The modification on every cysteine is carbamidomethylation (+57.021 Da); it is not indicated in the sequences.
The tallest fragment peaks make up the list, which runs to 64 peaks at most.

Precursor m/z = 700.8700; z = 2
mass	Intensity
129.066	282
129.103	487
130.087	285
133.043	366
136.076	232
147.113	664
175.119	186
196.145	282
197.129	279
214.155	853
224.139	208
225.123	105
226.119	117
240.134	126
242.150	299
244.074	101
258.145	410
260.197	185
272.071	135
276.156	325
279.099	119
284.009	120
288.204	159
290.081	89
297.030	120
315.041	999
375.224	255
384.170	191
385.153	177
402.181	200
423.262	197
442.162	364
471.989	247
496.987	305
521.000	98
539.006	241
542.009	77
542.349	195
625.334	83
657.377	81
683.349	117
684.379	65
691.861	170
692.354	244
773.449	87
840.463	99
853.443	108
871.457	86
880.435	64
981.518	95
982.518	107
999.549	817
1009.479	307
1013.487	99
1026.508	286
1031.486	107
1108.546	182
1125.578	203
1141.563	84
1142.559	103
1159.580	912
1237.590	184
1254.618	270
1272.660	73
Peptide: QICPERIEVEK (confidence 90%)
Mods: only the fixed ones
Chemical formula: C59H101N17O20S
Calculated mass: 1399.7129 Da
Bonds covered: 7 of 10
Species: Homo sapiens
Residues the ladder does not order: P4-E5, R6-E8
Explained peaks:
- 129.10: y1-H2O
- 130.09: y1-NH3
- 133.04: C(cam) immonium
- 147.11: y1
- 214.16: a2
- 224.14: b2-H2O
- 225.12: b2-NH3
- 242.15: b2
- 258.15: y2-H2O
- 276.16: y2
- 375.22: y3
- 384.17: b3-H2O
- 385.15: b3-NH3
- 402.18: b3
- 625.33: internal-PERIE
- 691.86: precursor-H2O²⁺
- 692.35: precursor-NH3²⁺
- 773.45: y6
- 880.44: b7-NH3
- 982.52: y8-NH3
- 999.55: y8
- 1009.48: b8-NH3
- 1026.51: b8
- 1108.55: b9-NH3
- 1125.58: b9
- 1141.56: y9-H2O
- 1142.56: y9-NH3
- 1159.58: y9
- 1237.59: b10-NH3
- 1254.62: b10
- 1272.66: y10

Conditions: organism=Homo sapiens. Sample conditions: strain: HEK293T; material: cells; method: Q Exactive, data-dependent MS/MS. The digesting enzyme was trypsin. The method of fragmentation was HCD.